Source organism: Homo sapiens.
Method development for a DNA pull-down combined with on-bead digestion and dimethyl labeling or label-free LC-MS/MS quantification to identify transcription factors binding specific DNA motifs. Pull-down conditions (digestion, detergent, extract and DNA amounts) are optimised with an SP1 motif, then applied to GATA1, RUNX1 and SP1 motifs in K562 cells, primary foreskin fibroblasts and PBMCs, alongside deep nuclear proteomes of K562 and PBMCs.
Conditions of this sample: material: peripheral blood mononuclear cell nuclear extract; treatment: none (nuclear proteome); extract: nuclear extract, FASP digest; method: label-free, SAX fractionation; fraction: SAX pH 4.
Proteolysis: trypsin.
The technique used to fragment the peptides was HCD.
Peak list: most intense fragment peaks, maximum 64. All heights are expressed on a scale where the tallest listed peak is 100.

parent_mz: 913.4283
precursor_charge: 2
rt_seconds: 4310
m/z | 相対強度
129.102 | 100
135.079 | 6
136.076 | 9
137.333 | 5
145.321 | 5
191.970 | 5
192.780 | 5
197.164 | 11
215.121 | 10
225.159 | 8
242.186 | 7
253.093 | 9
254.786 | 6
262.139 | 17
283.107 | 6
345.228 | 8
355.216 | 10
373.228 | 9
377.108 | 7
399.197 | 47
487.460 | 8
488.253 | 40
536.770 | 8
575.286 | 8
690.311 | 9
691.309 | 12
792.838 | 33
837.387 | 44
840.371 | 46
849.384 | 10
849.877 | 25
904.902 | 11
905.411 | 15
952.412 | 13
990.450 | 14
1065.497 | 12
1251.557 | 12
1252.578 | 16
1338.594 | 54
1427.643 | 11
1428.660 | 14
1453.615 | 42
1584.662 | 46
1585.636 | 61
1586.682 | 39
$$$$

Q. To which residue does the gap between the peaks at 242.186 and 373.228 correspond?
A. gap=131.042; residue=methionine (M); residue mass=131.040

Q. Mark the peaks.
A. [(262.139, "y2"), (399.197, "y3"), (690.311, "y5"), (837.387, "y6"), (952.412, "y7"), (1065.497, "y8"), (1251.557, "y10"), (1338.594, "y11"), (1453.615, "y12"), (1584.662, "y13"), (792.838, "y13++"), (849.384, "y14++"), (242.186, "b2"), (373.228, "b3"), (488.253, "b4"), (575.286, "b5"), (1427.643, "b12"), (840.371, "b14++"), (129.102, "y1-H2O"), (225.159, "b2-NH3"), (355.216, "b3-H2O"), (345.228, "a3"), (904.902, "parent-NH3++"), (253.093, "internal HD"), (136.076, "Y immonium"), (905.411, "parent-NH3++ isotope")]

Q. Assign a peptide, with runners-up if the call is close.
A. KIMDSGELDFYQHDK, 99%

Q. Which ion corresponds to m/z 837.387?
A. m/z 837.387 is identified as y6, representing the last 6 residues (FYQHDK), charge 1+.

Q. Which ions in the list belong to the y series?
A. y2, y3, y5, y6, y7, y8, y10, y11, y12, y13 and y14.

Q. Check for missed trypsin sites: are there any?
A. 1 left uncut: after K1.

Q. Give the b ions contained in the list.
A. b2, b3, b4, b5, b12 and b14.